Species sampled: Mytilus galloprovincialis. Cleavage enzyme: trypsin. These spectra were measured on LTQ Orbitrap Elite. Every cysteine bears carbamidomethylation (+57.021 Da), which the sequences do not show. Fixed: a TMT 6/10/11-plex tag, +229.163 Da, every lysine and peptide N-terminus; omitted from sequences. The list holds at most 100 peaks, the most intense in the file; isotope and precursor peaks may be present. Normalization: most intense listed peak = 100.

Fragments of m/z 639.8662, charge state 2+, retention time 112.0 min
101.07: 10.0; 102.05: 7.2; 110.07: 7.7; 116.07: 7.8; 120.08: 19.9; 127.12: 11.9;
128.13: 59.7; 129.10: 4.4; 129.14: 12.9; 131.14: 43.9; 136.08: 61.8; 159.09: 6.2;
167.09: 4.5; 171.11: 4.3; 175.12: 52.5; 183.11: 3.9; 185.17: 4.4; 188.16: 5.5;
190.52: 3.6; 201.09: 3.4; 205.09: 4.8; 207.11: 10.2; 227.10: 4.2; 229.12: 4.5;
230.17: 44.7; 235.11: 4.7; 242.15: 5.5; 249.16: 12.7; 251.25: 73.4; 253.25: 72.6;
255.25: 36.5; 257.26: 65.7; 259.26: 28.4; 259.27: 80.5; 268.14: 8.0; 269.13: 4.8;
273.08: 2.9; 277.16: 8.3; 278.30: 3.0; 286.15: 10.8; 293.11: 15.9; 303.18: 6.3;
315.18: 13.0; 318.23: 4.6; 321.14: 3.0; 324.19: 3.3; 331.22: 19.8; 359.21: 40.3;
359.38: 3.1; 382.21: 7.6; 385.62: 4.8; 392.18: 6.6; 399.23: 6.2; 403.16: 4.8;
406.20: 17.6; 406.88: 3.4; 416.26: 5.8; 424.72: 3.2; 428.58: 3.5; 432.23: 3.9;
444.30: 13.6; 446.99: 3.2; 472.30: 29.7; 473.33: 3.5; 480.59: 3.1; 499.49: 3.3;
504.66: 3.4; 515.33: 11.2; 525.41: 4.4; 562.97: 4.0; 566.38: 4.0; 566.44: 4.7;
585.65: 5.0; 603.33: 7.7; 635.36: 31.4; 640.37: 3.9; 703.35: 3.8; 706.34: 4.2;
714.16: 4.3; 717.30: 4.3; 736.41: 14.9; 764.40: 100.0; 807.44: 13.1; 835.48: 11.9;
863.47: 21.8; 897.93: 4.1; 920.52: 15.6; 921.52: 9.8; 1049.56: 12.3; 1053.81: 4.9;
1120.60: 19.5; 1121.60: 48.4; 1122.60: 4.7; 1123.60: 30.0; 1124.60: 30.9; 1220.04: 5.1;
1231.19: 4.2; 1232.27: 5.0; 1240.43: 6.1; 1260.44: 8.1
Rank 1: EIYEVLQR, probability 0.99
Modifications: only the fixed ones; Formula: C55[13C]4H96N13[15N]O17; Intensity explained: 45%; Bonds covered: 7 of 7; Observed mass: 1277.718 Da; Residues whose order the peaks leave open: none
Fragment ions:
y1: 175.12
y2: 303.18
y3: 416.26
y4: 515.33
y6: 807.44
y7: 920.52
b1: 359.21
b2: 472.30
b3: 635.36
b4: 764.40
b5: 863.47
y2-NH3: 286.15
y3-NH3: 399.23
a1: 331.22
a2: 444.30
a4: 736.41
a5: 835.48
YEV internal: 392.18
IYE internal: 406.20
immonium Q: 101.07
immonium E: 102.05
immonium Y: 136.08
intact tag: 230.17
reporter ion: 127.12
reporter ion: 128.13
reporter ion: 129.14
reporter ion: 131.14
y7 isotope: 921.52